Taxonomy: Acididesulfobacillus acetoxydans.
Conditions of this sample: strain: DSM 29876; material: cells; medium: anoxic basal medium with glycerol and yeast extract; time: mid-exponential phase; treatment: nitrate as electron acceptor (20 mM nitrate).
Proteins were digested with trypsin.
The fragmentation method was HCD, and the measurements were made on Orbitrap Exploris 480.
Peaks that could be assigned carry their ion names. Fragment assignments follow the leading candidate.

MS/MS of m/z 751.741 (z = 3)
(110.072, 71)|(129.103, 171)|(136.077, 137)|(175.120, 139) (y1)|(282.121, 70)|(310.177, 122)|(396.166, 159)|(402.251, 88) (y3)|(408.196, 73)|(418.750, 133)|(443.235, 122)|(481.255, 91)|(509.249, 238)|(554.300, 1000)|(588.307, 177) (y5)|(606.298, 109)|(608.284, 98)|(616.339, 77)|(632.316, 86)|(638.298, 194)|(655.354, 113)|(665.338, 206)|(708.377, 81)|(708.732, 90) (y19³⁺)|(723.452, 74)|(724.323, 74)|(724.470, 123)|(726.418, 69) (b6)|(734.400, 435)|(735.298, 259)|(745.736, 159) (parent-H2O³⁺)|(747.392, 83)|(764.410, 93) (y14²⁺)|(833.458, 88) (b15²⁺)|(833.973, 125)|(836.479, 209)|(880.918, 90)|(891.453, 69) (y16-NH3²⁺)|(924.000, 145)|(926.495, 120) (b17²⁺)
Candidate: EIVIRDGLGNVREVDADNIR
ID confidence: about even
Measured neutral mass: 2252.201 Da